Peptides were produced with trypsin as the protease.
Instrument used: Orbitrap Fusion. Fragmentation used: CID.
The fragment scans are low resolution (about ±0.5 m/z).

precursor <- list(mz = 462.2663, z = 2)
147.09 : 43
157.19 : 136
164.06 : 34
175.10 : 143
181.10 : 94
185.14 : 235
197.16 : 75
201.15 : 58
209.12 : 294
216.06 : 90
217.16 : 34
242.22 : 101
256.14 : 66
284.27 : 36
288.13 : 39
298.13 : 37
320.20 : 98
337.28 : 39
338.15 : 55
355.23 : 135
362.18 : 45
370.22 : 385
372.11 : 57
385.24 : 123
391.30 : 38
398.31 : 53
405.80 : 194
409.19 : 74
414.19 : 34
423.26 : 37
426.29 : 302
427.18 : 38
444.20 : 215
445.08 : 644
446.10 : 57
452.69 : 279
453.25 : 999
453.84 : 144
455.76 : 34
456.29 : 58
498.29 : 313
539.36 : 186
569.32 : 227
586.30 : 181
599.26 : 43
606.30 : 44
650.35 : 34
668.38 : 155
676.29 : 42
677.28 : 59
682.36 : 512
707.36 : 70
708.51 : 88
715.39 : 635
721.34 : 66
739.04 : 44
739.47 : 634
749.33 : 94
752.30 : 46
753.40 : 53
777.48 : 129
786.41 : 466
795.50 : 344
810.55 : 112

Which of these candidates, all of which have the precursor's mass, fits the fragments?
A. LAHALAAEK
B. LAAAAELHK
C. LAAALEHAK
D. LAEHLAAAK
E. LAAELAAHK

E (LAAELAAHK).

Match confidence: high
Peak labels:
147.09	y1
284.27	y2
355.23	y3
426.29	y4
539.36	y5
668.38	y6
739.47	y7
370.22	y7^2+
810.55	y8
405.80	y8^2+
185.14	b2
256.14	b3
385.24	b4
498.29	b5
569.32	b6
777.48	b8
337.28	y3-H2O
338.15	y3-NH3
409.19	y4-NH3
650.35	y6-H2O
721.34	y7-H2O
157.19	a2
453.25	precursor-H2O^2+
427.18	y4 isotope